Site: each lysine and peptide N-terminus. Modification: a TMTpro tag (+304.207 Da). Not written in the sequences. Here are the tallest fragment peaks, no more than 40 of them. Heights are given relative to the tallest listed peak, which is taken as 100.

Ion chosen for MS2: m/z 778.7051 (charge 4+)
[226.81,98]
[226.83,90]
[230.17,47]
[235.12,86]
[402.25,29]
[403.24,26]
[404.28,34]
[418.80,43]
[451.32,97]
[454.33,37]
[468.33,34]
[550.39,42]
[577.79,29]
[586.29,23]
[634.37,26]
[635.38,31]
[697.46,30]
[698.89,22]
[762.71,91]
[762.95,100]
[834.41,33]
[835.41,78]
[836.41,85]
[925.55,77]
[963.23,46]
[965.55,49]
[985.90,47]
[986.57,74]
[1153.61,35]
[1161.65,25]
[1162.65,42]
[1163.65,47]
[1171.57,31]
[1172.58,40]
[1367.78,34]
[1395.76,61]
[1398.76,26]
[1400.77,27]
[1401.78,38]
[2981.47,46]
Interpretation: KVVM(+15.99)TGPSKDNTPMFVK
Confidence: very likely
Elemental formula: C115[13C]28H239N25[15N]8O37S2
Calculated monoisotopic mass: 3110.7978 Da
Precursor error: -2.1 ppm
Matched intensity: 26%
Precursor neutral mass: 3110.791 Da
Matched peaks: 418.80 [b2++], 451.32 [y1+], 468.33 [b3++], 550.39 [y2+], 697.46 [y3+], 762.71 [precursor-CH4SO++++], 762.95 [precursor-CH4SO++++ isotope], 925.55 [y5+]

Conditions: The proteins had been digested by trypsin. Instrument for these spectra: Orbitrap Fusion Lumos.